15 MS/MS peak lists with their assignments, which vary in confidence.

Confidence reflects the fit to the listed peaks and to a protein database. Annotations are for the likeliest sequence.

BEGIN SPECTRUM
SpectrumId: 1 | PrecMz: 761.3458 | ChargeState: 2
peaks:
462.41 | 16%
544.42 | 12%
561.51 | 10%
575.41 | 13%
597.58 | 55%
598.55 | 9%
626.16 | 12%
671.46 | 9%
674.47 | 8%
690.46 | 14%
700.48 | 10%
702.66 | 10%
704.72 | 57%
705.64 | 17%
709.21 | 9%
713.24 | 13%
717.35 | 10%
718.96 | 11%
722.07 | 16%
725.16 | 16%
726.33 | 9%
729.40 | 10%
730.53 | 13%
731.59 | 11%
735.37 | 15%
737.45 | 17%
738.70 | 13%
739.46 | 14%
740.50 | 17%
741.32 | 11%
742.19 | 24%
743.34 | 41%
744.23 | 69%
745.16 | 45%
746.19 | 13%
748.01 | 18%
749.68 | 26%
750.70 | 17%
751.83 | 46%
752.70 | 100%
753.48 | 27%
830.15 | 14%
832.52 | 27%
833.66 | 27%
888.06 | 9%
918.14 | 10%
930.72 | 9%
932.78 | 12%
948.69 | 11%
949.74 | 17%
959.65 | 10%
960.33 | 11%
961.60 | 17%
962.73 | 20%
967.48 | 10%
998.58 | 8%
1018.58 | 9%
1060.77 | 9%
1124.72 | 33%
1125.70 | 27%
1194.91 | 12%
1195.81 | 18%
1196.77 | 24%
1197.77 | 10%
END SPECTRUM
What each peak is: 462.41: y4, 575.41: y5, 832.52: y7, 961.60: y8, 1124.72: y9, 1195.81: y10, 704.72: y12 2+, 561.51: b5, 690.46: b6, 1060.77: b9, 544.42: b5-NH3, 743.34: b7-H2O, 752.70: p-H2O 2+, 1125.70: y9 13C
Peptide call: NPDAYEAWLDEAK
Posterior probability: 0.99

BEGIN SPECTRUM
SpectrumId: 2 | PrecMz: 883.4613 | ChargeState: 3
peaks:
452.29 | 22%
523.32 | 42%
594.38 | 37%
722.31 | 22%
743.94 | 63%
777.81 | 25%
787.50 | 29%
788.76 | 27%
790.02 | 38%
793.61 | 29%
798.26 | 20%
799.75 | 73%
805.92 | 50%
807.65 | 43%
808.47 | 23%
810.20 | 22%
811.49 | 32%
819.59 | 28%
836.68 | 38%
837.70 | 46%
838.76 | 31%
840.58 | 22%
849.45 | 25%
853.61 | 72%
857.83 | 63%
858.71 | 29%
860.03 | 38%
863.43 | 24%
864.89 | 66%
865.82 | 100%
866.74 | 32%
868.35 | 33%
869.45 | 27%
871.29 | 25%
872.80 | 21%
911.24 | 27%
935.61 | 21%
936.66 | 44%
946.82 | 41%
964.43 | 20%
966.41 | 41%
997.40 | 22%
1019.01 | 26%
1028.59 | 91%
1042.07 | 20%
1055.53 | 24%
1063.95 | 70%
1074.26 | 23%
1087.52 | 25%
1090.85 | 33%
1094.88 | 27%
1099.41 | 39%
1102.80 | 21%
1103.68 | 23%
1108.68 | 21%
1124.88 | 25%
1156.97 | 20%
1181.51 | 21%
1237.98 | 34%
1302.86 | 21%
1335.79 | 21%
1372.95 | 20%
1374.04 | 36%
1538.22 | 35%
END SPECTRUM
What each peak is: 452.29: y3, 523.32: y4, 594.38: y5, 722.31: y6, 836.68: y7, 935.61: y8, 853.61: y15 2+, 1102.80: y20 2+, 1372.95: b13, 857.83: b16 2+, 964.43: b18 2+, 1063.95: b20 2+, 1099.41: b21 2+, 1237.98: b23 2+, 1019.01: b19-H2O 2+
Peptide call: AYPLADAQLTNTILEVVNQAANYR
Posterior probability: 0.90

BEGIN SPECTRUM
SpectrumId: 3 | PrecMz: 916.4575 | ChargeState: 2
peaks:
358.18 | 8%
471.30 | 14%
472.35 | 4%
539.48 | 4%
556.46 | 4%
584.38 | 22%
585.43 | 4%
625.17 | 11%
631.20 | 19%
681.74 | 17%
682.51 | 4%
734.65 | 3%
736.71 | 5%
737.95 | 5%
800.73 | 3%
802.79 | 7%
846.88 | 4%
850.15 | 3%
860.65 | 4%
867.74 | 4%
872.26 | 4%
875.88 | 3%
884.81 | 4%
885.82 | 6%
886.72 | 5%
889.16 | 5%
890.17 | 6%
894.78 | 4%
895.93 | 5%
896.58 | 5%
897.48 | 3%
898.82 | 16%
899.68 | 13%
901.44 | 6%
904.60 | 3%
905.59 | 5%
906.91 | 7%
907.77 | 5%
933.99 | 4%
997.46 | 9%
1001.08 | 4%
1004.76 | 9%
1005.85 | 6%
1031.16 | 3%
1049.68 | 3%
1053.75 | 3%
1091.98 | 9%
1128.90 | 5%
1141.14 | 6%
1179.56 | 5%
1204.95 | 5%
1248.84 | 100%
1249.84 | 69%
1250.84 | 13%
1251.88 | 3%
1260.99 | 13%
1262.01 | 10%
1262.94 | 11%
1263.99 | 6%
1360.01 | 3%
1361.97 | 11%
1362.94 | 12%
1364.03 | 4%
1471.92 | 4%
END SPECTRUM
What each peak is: 1004.76: y9, 1248.84: y11, 625.17: y11 2+, 1361.97: y12, 802.79: y14 2+, 471.30: b4, 584.38: b5, 885.82: b8, 1128.90: b10, 1471.92: b13, 867.74: b8-H2O, 556.46: a5, 800.73: a7, 681.74: b6 or y12 2+, 472.35: b4 13C, 1005.85: y9 13C, 1249.84: y11 13C
Peptide call: DLEILPFGDQTEIGER
Posterior probability: 0.99

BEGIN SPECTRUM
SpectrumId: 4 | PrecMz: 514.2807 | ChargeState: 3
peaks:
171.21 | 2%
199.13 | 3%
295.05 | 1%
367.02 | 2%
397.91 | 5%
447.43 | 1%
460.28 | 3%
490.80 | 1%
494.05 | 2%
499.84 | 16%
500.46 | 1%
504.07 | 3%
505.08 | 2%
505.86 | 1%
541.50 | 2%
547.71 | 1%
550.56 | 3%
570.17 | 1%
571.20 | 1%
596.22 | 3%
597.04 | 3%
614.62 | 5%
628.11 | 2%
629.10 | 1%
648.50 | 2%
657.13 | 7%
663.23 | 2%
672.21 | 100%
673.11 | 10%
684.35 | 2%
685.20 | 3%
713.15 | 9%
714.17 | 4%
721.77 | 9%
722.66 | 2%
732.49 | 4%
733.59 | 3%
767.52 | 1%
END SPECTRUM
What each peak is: 550.56: y10 2+, 614.62: y12 2+, 672.21: y13 2+, 721.77: y14 2+, 199.13: b2, 504.07: b10 2+, 171.21: a2
Peptide call: VVDGAIGAHWLGAFK
Posterior probability: 0.90

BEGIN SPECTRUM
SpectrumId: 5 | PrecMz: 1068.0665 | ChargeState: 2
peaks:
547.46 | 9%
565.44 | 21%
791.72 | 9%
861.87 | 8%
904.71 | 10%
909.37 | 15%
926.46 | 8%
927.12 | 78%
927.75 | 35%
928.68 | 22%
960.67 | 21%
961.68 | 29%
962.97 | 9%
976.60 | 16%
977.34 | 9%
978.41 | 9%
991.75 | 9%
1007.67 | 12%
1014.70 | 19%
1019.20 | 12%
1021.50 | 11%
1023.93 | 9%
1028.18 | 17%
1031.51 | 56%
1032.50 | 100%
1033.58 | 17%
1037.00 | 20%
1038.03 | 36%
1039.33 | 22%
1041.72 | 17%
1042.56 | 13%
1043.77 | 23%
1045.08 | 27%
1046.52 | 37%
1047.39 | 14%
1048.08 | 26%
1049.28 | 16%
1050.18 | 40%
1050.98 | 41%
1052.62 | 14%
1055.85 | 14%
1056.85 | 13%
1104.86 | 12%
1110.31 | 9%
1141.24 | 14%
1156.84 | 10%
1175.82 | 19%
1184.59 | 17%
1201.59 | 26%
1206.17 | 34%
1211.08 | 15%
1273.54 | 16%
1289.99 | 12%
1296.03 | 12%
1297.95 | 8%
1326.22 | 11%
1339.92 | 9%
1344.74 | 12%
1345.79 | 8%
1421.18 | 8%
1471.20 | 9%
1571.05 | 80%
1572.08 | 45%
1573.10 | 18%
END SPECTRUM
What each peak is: 960.67: y7, 1031.51: y8, 1344.74: y11, 1571.05: y13, 927.75: y16 2+, 565.44: b6, 791.72: b8, 904.71: b9, 991.75: b10, 1104.86: b11, 1175.82: b12, 1014.70: y8-NH3, 547.46: b6-H2O, 1345.79: y11 13C, 1572.08: y13 13C
Peptide call: SPPVALPELSLAPEFWPER
Posterior probability: 0.75
Next best: PSPVALPELSLAPEFWPER 0.10; anything else 0.15
The order of two neighbouring residues is in doubt.

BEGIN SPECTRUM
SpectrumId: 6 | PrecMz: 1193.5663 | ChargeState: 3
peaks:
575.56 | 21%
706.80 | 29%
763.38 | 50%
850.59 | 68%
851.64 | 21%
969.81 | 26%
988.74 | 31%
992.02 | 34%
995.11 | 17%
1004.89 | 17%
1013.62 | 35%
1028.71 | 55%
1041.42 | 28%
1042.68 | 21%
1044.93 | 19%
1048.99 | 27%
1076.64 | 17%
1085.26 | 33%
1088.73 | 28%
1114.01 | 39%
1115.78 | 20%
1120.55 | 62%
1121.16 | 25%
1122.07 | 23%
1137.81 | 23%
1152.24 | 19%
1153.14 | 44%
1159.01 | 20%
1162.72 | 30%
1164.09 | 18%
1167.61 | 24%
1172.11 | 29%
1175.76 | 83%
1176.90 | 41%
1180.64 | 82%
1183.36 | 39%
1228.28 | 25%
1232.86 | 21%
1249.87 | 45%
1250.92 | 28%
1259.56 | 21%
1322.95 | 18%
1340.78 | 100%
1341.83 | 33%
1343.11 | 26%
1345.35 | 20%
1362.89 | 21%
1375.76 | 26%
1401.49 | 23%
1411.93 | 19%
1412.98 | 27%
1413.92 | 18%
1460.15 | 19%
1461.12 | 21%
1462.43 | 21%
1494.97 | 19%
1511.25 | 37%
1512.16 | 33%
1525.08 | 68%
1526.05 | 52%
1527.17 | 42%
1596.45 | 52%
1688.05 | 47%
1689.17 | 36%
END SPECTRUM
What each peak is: 575.56: y5, 763.38: y7, 850.59: y8, 1249.87: y12, 1362.89: y13, 1340.78: b11, 1411.93: b12, 1525.08: b13, 1688.05: b14, 1044.93: b18 2+, 1322.95: b11-H2O, 851.64: y8 13C, 1250.92: y12 13C, 1341.83: b11 13C, 1526.05: b13 13C, 1689.17: b14 13C
Peptide call: SPYFQSFEQIIALYDDGIELGQDVSSTNANEK
Posterior probability: 0.90

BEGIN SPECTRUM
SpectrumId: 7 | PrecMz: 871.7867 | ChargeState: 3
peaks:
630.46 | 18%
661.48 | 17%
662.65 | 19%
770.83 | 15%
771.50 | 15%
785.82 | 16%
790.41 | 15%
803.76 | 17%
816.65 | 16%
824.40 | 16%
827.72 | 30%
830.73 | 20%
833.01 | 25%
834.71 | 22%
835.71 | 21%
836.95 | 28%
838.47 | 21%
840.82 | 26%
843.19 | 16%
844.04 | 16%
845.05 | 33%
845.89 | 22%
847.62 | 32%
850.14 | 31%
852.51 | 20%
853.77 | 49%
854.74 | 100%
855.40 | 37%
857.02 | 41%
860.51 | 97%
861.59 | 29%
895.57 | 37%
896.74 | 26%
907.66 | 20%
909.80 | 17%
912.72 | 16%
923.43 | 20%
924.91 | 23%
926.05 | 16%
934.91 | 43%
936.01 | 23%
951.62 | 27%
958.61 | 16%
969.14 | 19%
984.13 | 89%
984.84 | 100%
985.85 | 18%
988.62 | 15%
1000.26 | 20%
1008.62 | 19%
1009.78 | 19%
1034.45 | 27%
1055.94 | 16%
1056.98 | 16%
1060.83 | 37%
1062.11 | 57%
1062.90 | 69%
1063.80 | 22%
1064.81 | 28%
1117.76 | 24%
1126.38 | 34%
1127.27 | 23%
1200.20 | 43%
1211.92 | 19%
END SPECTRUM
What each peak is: 895.57: y8, 770.83: y14 2+, 827.72: y15 2+, 934.91: y17 2+, 984.13: y18 2+, 1062.11: y20 2+, 1126.38: y21 2+, 896.74: y8 13C
Peptide call: QSFQGVVDVLAAELFNPNATHTVR
Posterior probability: 0.90

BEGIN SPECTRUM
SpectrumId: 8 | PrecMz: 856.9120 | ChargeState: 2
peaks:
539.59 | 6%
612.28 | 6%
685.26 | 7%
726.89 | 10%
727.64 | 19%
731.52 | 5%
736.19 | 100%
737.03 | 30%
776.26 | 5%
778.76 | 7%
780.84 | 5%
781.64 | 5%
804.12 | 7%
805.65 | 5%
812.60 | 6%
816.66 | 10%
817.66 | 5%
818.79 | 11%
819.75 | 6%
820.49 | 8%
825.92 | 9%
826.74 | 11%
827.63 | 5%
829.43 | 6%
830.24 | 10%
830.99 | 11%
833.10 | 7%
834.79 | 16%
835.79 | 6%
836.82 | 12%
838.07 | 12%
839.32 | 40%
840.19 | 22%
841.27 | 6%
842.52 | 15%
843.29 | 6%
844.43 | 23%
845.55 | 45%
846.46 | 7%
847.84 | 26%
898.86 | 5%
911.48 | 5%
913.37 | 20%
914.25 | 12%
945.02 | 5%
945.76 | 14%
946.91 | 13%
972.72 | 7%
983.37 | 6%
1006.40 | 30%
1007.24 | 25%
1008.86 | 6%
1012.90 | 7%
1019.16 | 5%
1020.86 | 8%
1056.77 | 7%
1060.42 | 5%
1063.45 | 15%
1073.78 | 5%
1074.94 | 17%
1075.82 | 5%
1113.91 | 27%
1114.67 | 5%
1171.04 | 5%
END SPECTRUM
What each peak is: 844.43: y7, 736.19: y13 2+, 1063.45: b10-H2O, 612.28: a6, 847.84: p-H2O 2+
Peptide call: ELPDANQTPDDLWAK
Posterior probability: 0.90

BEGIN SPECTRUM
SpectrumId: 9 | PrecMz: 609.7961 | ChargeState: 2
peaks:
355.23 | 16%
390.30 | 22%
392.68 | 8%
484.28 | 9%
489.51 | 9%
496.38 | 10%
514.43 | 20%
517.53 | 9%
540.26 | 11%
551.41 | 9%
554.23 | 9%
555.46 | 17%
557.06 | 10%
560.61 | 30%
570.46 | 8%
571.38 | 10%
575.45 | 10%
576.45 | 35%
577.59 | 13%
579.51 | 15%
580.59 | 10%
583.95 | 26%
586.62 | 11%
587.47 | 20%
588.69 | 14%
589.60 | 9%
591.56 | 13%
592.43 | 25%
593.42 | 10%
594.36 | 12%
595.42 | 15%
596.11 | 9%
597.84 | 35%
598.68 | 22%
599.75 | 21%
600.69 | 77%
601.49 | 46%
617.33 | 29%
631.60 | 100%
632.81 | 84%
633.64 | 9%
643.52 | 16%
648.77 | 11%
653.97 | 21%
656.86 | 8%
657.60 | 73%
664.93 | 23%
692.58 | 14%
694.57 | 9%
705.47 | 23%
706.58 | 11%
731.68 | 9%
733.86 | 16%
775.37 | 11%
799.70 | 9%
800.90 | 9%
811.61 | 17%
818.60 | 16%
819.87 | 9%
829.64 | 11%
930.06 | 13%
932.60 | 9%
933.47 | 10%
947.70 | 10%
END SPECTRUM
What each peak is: 390.30: y3, 489.51: y4, 576.45: y5, 705.47: y6, 818.60: y7, 947.70: y8, 514.43: b5, 643.52: b6, 496.38: b5-H2O, 600.69: p-H2O 2+, 577.59: y5 13C, 706.58: y6 13C
Peptide call: AAEELESVDQK
Posterior probability: 0.99

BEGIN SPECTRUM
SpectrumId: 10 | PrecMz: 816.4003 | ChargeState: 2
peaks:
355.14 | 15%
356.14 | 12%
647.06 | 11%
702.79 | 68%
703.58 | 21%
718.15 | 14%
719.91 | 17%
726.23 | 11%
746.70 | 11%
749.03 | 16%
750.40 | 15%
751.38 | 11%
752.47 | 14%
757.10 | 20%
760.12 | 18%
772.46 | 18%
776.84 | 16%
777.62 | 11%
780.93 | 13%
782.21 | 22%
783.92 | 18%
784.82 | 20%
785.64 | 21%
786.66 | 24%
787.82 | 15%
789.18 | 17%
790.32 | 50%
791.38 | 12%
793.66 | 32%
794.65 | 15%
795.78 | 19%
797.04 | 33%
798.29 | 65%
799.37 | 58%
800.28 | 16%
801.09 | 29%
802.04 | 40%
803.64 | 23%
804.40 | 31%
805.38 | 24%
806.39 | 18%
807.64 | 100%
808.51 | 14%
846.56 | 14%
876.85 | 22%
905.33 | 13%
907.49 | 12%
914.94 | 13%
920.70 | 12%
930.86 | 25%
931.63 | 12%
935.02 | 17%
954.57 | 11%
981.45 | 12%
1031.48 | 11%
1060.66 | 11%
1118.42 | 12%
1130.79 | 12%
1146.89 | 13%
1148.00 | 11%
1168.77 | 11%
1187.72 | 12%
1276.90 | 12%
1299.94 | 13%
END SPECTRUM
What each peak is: 702.79: y12 2+, 760.12: y13 2+, 807.64: p-H2O 2+
Peptide call: (+42.01)-ADGAETDKNIEIWK
Posterior probability: 0.90

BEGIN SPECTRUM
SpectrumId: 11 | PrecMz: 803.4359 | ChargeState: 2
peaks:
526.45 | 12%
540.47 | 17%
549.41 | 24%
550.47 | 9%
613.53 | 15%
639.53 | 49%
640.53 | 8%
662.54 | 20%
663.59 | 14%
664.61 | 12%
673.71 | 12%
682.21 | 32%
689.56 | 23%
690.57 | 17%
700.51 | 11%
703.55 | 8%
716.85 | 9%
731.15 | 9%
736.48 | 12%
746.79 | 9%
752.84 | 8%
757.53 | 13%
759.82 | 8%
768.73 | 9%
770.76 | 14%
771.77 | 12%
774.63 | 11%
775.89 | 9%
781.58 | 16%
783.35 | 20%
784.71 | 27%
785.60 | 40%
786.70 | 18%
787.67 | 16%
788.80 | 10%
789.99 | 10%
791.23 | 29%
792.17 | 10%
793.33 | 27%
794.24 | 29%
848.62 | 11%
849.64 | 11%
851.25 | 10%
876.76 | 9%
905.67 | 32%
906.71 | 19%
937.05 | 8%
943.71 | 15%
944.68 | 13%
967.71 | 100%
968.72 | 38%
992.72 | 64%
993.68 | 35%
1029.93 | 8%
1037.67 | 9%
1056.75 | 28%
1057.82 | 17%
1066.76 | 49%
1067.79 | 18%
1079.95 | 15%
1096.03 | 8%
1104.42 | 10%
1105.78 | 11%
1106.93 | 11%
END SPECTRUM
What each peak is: 967.71: y8, 1066.76: y9, 540.47: b5, 639.53: b6, 640.53: b6 13C, 968.72: y8 13C, 1067.79: y9 13C
Peptide call: LIEALVYPNPSAYR
Posterior probability: 0.90

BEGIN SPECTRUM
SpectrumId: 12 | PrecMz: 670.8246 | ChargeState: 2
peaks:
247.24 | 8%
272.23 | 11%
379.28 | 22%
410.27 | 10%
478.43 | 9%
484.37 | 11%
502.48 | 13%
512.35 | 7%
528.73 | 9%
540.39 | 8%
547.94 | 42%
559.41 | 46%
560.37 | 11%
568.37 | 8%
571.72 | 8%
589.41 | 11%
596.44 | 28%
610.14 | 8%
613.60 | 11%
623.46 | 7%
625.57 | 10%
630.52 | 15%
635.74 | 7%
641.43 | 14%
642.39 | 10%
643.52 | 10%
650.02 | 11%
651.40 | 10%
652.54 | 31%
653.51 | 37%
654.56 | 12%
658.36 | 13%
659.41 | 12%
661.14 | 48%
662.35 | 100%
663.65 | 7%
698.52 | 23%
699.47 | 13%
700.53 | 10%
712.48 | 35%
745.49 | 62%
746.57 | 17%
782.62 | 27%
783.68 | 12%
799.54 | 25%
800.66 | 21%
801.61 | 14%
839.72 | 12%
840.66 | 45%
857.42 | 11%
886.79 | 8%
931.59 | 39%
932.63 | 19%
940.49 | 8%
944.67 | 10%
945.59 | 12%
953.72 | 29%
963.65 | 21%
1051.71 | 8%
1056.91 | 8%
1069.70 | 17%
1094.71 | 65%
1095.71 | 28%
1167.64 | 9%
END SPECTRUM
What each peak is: 272.23: y2, 502.48: y4, 559.41: y5, 745.49: y6, 931.59: y7, 1094.71: y8, 547.94: y8 2+, 247.24: b2, 410.27: b3, 596.44: b4, 782.62: b5, 940.49: b7, 1069.70: b8, 484.37: y4-H2O, 568.37: a4, 560.37: y5 13C, 746.57: y6 13C, 783.68: b5 13C, 932.63: y7 13C, 1095.71: y8 13C
Peptide call: FVYWWGTEPR
Posterior probability: 0.99

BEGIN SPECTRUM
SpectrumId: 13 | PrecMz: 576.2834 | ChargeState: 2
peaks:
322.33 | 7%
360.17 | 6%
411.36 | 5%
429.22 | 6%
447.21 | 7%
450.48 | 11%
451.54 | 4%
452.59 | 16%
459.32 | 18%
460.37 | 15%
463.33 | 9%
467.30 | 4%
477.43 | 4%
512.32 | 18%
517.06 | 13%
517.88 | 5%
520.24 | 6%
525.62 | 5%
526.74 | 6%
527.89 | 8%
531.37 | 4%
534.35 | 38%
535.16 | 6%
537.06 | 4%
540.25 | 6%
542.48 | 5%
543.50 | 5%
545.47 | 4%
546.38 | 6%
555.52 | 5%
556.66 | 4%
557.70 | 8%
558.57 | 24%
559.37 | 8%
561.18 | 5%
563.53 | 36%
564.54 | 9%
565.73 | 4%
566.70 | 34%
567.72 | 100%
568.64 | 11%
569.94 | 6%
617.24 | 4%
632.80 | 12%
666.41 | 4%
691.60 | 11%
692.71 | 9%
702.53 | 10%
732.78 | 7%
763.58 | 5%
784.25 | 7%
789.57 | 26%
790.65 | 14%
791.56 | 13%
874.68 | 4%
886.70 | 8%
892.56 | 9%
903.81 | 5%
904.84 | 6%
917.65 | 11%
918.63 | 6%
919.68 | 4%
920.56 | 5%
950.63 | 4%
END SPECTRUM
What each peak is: 702.53: y6, 789.57: y7, 917.65: y8, 459.32: y8 2+, 763.58: b7, 892.56: b8, 450.48: b4 or y8-H2O 2+, 567.72: p-H2O 2+, 790.65: y7 13C, 918.63: y8 13C
Peptide call: SFQSPSEEIK
Posterior probability: 0.95

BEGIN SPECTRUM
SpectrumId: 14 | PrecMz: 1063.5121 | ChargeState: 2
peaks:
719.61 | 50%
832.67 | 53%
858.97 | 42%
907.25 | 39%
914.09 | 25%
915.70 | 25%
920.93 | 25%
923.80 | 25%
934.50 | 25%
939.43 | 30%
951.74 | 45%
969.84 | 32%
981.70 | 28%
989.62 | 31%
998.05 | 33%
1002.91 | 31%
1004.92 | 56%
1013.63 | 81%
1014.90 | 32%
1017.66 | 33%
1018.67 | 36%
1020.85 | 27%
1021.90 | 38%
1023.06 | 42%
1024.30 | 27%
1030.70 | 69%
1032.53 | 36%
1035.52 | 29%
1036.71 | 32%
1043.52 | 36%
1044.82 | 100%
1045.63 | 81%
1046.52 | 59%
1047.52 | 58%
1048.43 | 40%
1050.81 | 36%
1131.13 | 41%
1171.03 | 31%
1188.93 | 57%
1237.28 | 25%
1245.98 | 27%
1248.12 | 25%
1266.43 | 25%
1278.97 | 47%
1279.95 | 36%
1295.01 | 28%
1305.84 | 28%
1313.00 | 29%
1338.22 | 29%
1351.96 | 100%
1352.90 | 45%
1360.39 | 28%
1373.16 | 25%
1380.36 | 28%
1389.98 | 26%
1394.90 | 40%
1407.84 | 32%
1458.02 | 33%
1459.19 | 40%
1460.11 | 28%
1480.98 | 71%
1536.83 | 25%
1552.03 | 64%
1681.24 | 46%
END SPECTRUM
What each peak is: 719.61: y7, 832.67: y8, 1188.93: y11, 1351.96: y12, 1480.98: y13, 1552.03: y14, 1407.84: b13, 1536.83: b14, 1389.98: b13-H2O, 1352.90: y12 13C
Peptide call: GTTSVEAEYQDLLEASDVAK
Posterior probability: 0.90

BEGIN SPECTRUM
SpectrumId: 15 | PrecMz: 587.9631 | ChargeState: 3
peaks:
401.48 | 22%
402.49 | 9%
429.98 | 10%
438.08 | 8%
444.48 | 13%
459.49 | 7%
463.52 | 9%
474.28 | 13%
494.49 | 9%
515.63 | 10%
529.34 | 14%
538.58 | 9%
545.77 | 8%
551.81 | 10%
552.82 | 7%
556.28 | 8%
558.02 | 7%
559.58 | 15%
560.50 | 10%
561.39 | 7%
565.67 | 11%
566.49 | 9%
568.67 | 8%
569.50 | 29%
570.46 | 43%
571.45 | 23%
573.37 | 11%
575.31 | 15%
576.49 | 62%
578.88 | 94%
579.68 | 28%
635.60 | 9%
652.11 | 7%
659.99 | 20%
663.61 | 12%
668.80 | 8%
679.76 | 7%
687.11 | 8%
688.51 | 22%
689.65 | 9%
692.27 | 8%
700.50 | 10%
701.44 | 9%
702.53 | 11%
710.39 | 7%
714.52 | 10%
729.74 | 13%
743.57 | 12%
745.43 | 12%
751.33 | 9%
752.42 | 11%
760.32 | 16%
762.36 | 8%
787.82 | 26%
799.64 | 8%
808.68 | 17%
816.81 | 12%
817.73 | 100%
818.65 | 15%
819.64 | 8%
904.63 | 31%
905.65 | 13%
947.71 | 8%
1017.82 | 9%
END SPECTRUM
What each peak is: 444.48: y4, 559.58: y5, 688.51: y6, 904.63: y8, 760.32: y13 2+, 817.73: y14 2+, 745.43: b6, 429.98: b7 2+, 659.99: b11 2+, 558.02: y10-H2O 2+, 808.68: b14 2+ or y14-H2O 2+, 689.65: y6 13C, 905.65: y8 13C
Peptide call: KDEKEDLSEEDLALK
Posterior probability: 0.98

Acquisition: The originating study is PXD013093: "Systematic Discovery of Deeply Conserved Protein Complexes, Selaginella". Sampled organism(s): Selaginella moellendorffii. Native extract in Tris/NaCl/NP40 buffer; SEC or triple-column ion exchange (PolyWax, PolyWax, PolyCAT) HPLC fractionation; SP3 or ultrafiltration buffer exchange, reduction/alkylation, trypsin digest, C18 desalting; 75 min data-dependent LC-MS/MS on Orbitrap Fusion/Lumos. The proteins had been digested by trypsin. MS instrument: Orbitrap Fusion Lumos. Fragment masses are of low resolution, good to about 0.5 m/z.